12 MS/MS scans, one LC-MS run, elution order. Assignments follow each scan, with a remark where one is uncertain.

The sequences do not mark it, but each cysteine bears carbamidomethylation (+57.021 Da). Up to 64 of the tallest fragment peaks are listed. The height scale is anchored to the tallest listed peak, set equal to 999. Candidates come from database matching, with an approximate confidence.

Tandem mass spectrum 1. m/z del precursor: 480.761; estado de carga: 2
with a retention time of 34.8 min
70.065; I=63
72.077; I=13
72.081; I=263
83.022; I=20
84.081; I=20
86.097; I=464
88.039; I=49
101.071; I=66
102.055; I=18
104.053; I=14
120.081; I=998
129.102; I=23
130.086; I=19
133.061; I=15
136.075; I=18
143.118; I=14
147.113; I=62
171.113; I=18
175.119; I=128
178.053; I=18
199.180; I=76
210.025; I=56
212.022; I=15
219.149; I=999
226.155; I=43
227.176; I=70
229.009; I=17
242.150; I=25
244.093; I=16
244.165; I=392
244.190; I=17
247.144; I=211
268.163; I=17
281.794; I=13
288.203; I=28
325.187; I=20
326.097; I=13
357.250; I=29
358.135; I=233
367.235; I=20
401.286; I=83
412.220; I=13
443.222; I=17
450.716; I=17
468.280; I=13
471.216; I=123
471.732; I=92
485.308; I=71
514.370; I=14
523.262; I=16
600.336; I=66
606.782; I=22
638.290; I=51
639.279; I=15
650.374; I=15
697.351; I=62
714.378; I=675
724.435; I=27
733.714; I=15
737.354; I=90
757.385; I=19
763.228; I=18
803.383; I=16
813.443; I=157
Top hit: FVNDQLPK 99%
Share of listed intensity explained: 81%; Backbone bonds with an ion: 7 of 7; Precursor neutral mass: 959.507 Da
Fragment ions: imm(P) = 70.07; imm(V) = 72.08; imm(K-NH3) = 84.08; imm(L/I) = 86.10; imm(D) = 88.04; imm(Q) = 101.07; imm(F) = 120.08; y1-H2O = 129.10; y1-NH3 = 130.09; y1 = 147.11; a2 = 219.15; y2-H2O = 226.16; QL internal = 242.15; DQ internal = 244.09; y2 = 244.17; b2 = 247.14; y3 = 357.25; NDQ internal = 358.14; y4-NH3 = 468.28; NDQL internal = 471.22; y4 = 485.31; y5 = 600.34; y6-NH3 = 697.35; y6 = 714.38; y7 = 813.44

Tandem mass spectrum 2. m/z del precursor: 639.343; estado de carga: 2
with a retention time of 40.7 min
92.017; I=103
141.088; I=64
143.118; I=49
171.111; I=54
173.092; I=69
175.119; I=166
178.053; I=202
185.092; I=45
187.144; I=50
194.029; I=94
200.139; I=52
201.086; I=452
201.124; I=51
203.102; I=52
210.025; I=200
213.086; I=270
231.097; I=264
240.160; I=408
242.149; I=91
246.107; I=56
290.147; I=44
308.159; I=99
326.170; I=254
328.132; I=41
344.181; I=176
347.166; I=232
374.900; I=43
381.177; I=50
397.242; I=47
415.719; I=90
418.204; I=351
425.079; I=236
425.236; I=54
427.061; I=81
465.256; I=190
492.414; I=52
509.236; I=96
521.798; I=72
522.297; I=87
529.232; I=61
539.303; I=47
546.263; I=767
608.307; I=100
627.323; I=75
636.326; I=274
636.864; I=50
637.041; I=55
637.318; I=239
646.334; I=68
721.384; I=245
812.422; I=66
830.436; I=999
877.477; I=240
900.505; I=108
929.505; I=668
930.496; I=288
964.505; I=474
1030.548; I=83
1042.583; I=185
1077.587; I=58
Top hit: AEISGVLVQSM(+15.99)K 99%
Share of listed intensity explained: 19%; Backbone bonds with an ion: 7 of 11; Precursor neutral mass: 1276.671 Da
Fragment ions: a2 = 173.09; b2 = 201.09; y3 = 381.18; y4 = 509.24; y10^2 = 539.30; y5 = 608.31; y6 = 721.38; y8 = 877.48; y9-CH4SO = 900.51; y9 = 964.51; y10 = 1077.59

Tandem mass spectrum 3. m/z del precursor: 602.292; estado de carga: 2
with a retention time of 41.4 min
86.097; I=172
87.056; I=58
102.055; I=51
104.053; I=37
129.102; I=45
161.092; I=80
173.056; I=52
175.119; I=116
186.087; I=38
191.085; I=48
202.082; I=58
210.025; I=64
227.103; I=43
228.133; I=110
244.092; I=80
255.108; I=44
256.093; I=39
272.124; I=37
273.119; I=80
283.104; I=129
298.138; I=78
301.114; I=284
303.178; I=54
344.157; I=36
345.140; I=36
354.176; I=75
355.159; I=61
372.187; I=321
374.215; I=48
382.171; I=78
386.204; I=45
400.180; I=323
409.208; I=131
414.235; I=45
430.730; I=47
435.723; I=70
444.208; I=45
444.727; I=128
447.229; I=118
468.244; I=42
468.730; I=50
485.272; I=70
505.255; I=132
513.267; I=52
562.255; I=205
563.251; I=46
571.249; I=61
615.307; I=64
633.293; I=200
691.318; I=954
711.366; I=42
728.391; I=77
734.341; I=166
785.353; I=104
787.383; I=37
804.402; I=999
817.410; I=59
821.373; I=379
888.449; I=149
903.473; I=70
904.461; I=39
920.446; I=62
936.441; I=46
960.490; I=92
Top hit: GDAGVIGEMAQR 99%
Share of listed intensity explained: 57%; Backbone bonds with an ion: 9 of 11; Precursor neutral mass: 1202.569 Da
Fragment ions: imm(L/I) = 86.10; imm(E) = 102.06; imm(M) = 104.05; b2 = 173.06; y1 = 175.12; AGV internal = 228.13; b3 = 244.09; a4 = 273.12; b4-H2O = 283.10; b4 = 301.11; y2 = 303.18; a5 = 372.19; y3 = 374.22; b5-H2O = 382.17; b5 = 400.18; a6 = 485.27; y4 = 505.26; b6 = 513.27; y6 = 691.32; y7-NH3 = 787.38; y7 = 804.40; y8 = 903.47; y9 = 960.49

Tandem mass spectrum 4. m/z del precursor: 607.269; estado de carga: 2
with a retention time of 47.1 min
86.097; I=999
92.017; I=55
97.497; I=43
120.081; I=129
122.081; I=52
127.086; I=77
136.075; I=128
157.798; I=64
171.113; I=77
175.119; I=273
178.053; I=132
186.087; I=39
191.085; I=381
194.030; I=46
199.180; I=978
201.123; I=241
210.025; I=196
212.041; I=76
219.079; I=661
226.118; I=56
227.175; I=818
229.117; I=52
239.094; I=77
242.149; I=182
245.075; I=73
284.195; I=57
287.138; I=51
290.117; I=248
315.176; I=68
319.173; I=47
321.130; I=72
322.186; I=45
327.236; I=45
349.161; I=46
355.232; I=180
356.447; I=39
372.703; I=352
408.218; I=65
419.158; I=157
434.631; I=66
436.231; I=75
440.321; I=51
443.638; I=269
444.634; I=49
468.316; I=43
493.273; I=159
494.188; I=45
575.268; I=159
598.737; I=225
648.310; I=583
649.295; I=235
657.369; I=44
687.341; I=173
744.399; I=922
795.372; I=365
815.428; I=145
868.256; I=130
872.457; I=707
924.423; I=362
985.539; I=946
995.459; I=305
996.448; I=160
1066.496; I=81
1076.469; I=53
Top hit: M(+15.99)AAEFPDNFR 99%
Share of listed intensity explained: 28%; Backbone bonds with an ion: 8 of 9; Precursor neutral mass: 1212.523 Da
Fragment ions: imm(F) = 120.08; y1 = 175.12; a2 = 191.09; b2 = 219.08; b3-CH4SO = 226.12; b3 = 290.12; y2 = 322.19; b4 = 419.16; y3 = 436.23; prec-CH4SO^2 = 575.27; y5 = 648.31; y6 = 795.37; y7 = 924.42; y8 = 995.46; y9 = 1066.50
Looks chimeric with: IILGAPNTLSGR [z=2] - b2 = 227.18; y3 = 319.17; b5 = 468.32; y7 = 744.40; y9 = 872.46; y10 = 985.54

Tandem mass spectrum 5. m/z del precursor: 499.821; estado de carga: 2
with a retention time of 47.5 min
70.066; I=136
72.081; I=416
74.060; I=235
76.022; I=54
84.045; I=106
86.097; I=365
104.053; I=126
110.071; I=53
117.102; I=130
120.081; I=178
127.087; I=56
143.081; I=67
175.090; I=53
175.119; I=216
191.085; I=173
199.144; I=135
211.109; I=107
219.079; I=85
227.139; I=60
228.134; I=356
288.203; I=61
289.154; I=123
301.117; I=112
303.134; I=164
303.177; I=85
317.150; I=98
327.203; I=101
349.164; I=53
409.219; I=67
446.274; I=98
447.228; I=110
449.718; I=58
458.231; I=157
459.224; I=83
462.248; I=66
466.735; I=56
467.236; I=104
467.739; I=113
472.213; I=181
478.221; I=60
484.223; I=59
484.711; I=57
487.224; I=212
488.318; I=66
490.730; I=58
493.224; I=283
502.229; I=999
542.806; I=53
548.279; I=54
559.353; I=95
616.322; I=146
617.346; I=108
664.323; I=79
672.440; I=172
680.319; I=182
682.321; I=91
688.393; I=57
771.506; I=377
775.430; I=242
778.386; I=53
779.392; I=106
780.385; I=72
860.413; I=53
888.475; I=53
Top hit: VQVLLVATR 99%
Share of listed intensity explained: 30%; Backbone bonds with an ion: 5 of 8; Precursor neutral mass: 997.627 Da
Fragment ions: imm(V) = 72.08; imm(T) = 74.06; imm(Q-NH3) = 84.05; imm(L/I) = 86.10; y1 = 175.12; b2-NH3 = 211.11; b2 = 228.13; b3 = 327.20; y4 = 446.27; y5 = 559.35; y6 = 672.44; y7 = 771.51

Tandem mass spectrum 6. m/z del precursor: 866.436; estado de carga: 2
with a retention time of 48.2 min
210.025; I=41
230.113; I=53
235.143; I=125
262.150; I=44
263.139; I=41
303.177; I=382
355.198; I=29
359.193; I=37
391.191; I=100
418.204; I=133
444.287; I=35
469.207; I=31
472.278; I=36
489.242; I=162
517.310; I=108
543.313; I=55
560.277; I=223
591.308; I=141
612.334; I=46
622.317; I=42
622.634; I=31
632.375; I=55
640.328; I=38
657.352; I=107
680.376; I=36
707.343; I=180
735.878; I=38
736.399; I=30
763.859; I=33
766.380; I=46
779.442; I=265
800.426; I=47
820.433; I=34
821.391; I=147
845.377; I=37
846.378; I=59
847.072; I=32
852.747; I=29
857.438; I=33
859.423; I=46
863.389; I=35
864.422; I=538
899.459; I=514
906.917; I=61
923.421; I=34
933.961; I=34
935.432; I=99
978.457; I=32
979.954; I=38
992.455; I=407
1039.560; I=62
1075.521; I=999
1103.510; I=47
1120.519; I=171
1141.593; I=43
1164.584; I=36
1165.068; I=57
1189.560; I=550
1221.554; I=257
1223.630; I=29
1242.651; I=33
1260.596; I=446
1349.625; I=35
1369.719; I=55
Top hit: VTTGLANPNCISLESR 99%
Share of listed intensity explained: 44%; Backbone bonds with an ion: 10 of 15; Precursor neutral mass: 1730.857 Da
Fragment ions: y2 = 262.15; b4 = 359.19; y3 = 391.19; b5 = 472.28; b6 = 543.31; y5 = 591.31; b7-NH3 = 640.33; b7 = 657.35; y13-NH3^2 = 707.34; b8-H2O = 736.40; y14^2 = 766.38; prec-H2O^2 = 857.44; y7 = 864.42; y8 = 978.46; y9 = 1075.52; y10 = 1189.56; y11 = 1260.60

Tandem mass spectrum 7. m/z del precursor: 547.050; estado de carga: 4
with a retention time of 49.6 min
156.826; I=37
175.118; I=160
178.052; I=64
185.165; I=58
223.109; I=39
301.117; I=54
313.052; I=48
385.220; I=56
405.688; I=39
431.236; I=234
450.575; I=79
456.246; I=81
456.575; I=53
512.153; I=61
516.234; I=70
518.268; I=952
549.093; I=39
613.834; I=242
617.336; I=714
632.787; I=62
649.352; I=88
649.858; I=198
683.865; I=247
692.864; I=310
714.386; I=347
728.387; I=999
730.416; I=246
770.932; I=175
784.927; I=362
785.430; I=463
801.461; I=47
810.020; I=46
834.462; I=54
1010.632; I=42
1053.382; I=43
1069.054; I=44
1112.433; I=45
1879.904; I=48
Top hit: RIDSVNRITGNASAIVSNAAR 90%
Share of listed intensity explained: 74%; Backbone bonds with an ion: 9 of 20; Precursor neutral mass: 2184.171 Da
Fragment ions: y1 = 175.12; b3 = 385.22; y4 = 431.24; y5 = 518.27; b11^2 = 613.83; y6 = 617.34; b12^2 = 649.35; b13-H2O^2 = 683.87; b13^2 = 692.86; b14^2 = 728.39; y7 = 730.42; b15^2 = 784.93; b15^2 13C = 785.43; y8 = 801.46; b16^2 = 834.46

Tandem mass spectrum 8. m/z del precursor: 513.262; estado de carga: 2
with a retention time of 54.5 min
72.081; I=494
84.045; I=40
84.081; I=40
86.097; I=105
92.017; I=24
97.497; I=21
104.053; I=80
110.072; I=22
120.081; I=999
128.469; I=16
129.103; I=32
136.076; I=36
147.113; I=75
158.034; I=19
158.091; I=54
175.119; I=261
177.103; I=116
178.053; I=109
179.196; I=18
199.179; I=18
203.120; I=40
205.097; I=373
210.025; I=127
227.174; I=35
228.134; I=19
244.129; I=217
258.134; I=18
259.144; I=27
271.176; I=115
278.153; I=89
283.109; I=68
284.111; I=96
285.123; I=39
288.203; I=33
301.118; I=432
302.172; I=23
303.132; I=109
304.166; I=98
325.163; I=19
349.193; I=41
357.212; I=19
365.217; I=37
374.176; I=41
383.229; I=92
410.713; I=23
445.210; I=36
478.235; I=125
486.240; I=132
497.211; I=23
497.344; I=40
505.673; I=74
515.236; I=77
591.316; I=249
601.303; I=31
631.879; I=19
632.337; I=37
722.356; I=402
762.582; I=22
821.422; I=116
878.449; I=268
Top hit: FGVMIEAMK 99%
Share of listed intensity explained: 59%; Backbone bonds with an ion: 8 of 8; Precursor neutral mass: 1024.509 Da
Fragment ions: imm(V) = 72.08; imm(E-H2O) = 84.05; imm(K-NH3) = 84.08; imm(L/I) = 86.10; imm(M) = 104.05; imm(F) = 120.08; y1-H2O = 129.10; y1 = 147.11; a2 = 177.10; b2 = 205.10; y2 = 278.15; b3 = 304.17; y3 = 349.19; MIE internal = 374.18; MIEA internal = 445.21; y4 = 478.24; y5 = 591.32; y6 = 722.36; y7 = 821.42; y8 = 878.45

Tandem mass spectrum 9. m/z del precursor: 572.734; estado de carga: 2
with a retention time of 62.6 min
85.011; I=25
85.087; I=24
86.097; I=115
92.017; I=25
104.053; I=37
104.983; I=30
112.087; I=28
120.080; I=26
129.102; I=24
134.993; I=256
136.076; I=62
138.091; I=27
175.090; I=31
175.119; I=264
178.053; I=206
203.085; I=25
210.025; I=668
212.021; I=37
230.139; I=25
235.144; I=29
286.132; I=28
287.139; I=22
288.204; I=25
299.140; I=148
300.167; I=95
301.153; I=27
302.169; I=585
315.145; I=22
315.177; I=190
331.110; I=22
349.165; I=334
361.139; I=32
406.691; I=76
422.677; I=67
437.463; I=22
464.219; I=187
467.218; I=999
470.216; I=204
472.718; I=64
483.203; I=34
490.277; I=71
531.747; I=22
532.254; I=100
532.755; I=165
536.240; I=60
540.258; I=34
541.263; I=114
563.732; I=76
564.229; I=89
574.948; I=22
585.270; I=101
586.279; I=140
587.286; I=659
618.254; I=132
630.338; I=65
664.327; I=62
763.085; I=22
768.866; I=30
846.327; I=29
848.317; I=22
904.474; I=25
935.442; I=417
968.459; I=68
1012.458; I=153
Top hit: no confident match
Precursor neutral mass: 1143.453 Da

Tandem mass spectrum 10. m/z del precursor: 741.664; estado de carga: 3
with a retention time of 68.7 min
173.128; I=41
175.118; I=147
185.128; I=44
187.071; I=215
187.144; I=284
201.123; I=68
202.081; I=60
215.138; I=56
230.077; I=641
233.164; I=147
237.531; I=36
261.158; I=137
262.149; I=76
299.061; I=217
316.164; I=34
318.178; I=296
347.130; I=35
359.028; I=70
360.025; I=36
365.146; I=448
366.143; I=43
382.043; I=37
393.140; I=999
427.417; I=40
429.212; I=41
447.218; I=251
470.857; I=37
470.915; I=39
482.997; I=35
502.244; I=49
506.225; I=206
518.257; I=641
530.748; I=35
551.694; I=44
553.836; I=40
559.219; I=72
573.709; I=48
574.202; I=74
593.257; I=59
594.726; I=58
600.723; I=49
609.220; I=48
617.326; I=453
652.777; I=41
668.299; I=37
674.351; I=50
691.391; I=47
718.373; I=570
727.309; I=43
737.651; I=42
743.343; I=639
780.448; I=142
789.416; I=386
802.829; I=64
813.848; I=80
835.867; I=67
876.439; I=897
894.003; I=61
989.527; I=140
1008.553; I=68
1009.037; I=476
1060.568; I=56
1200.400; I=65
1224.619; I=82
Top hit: none found
Precursor neutral mass: 2221.970 Da

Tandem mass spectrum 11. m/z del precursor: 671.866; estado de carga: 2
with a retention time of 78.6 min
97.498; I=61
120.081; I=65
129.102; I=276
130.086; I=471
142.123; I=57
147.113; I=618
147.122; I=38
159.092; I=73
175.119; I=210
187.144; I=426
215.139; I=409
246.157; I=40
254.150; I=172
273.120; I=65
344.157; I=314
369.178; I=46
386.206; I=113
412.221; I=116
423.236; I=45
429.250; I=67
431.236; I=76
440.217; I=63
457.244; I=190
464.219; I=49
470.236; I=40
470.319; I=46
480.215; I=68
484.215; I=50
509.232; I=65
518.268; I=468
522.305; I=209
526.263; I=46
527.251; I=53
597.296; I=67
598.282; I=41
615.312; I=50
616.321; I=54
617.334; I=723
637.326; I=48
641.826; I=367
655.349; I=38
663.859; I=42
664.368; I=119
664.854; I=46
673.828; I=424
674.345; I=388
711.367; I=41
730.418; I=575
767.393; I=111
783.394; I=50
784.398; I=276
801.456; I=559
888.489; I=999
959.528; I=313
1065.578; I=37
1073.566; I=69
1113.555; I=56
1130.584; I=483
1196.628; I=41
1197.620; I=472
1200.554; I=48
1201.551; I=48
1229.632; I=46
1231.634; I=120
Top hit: no peptide assigned
Precursor neutral mass: 1341.717 Da
Some peaks fit a peptide that may have been co-isolated: ITGNASAIVSNAAR [z=2] - y1 = 175.12; b2 = 215.14; y2 = 246.16; b4 = 386.21; y4 = 431.24; b5 = 457.24; y5 = 518.27; b7 = 615.31; y6 = 617.33; y7 = 730.42; y8 = 801.46; y9 = 888.49; y10 = 959.53; y11 = 1073.57; y12 = 1130.58; y13 = 1231.63

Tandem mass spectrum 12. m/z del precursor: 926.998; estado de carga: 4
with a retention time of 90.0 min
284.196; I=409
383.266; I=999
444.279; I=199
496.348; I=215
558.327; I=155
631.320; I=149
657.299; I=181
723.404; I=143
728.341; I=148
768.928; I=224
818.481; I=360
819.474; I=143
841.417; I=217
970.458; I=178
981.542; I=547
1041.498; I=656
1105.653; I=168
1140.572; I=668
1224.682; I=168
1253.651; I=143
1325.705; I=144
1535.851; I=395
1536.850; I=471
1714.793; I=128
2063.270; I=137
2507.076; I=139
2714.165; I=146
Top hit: ALVVIPAGEVGVIETM(+15.99)GTVDTTPLTSGVYFLNPLSK 90%
Share of listed intensity explained: 55%; Backbone bonds with an ion: 11 of 35; Precursor neutral mass: 3703.963 Da
Fragment ions: b3 = 284.20; b4 = 383.27; y4 = 444.28; b5 = 496.35; y5 = 558.33; y7 = 818.48; y8 = 981.54; b12 = 1105.65; y11 = 1224.68; y12 = 1325.71; y14 = 1535.85; y14 13C = 1536.85

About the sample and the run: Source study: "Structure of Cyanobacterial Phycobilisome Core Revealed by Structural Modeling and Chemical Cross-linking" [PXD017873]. The biological material was derived from Synechocystis sp. PCC 6803 substr. GT-S. Sample details: treatment: BS3 chemical cross-linking. The proteins underwent trypsin digestion. MS/MS acquired on Q Exactive HF.